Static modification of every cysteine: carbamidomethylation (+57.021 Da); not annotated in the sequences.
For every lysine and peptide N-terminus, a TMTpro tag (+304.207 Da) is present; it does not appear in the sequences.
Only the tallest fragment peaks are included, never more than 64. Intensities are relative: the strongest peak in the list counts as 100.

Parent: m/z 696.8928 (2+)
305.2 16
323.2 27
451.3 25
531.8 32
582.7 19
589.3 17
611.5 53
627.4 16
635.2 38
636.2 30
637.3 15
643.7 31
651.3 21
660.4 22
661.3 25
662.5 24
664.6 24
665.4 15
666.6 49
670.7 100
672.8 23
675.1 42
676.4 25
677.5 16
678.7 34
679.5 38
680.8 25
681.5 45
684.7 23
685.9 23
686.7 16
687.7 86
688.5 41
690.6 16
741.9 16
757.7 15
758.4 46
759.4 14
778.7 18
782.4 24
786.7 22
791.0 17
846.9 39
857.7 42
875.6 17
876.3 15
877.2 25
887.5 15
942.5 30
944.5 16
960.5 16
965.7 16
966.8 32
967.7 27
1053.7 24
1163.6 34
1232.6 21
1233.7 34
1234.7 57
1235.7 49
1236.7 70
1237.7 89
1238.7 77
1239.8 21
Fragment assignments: {"451.3": "y1", "611.5": "y2", "635.2": "b4", "687.7": "prec-H2O(2+)", "758.4": "y3", "759.4": "y3+i", "782.4": "b5", "857.7": "y4", "942.5": "b6", "944.5": "y5"}
Best hit: GSSVFCK
Conf.: secure, 99%
Mods: only the fixed ones; Molecular formula: C49[13C]14H103N11[15N]4O17S; Mass error: -1.3 ppm; Species: Homo sapiens; Order taken from the database: G1-S2

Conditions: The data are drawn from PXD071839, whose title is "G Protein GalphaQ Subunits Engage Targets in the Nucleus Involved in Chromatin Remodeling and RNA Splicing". Taxon: Homo sapiens. Conditions of this sample: strain: HEK293A; material: cells; extract: streptavidin pulldown of biotinylated proteins; multiplexed conditions: Galphaq(Q209L)-TurboID, Galphaq(wild type)-TurboID, TurboID-CaaX control. Protease used: trypsin. Data were collected with CID fragmentation on Orbitrap Fusion. The fragment scans are low resolution (about ±0.5 m/z).